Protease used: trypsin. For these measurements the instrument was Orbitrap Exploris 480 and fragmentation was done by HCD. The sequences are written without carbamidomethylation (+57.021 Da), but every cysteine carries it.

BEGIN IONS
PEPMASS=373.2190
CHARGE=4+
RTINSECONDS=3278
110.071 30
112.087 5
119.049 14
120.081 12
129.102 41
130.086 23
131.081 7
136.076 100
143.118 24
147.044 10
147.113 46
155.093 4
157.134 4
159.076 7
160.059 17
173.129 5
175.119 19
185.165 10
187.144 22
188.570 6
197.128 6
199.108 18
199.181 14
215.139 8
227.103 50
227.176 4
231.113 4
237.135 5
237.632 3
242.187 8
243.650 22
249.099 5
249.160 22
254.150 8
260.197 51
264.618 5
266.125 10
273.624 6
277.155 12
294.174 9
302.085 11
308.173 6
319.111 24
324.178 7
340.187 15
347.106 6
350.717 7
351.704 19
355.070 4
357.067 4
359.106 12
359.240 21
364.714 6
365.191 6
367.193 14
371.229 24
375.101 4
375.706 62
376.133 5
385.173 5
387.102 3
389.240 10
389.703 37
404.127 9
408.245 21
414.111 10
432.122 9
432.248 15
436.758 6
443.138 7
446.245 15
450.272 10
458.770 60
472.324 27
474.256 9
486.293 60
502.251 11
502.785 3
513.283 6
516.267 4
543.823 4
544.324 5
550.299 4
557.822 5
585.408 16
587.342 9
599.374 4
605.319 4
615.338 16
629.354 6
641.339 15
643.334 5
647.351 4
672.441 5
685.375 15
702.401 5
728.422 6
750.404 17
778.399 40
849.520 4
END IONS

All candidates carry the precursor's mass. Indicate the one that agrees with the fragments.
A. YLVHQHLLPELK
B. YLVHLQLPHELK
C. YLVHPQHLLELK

Select A (YLVHQHLLPELK). b and y ions with a match: 15 for A, 6 for B and 7 for C.

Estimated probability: 99%
Assigned peaks: 110.071 Imm-H | 129.102 y1-H2O | 130.086 y1-NH3 | 136.076 Imm-Y | 147.113 y1 | 242.187 y2-H2O | 243.650 y4 2+ | 249.160 a2 | 260.197 y2 | 277.155 b2 | 340.187 int LPE | 365.191 int VHQ | 371.229 y3-H2O | 389.240 y3 | 389.703 b6 2+ | 446.245 b7 2+ | 486.293 y4 | 502.251 int VHQH | 502.785 b8 2+ | 513.283 b4 | 516.267 int HQHL | 557.822 y9 2+ | 599.374 y5 | 641.339 b5 | 750.404 a6 | 778.399 b6 | 849.520 y7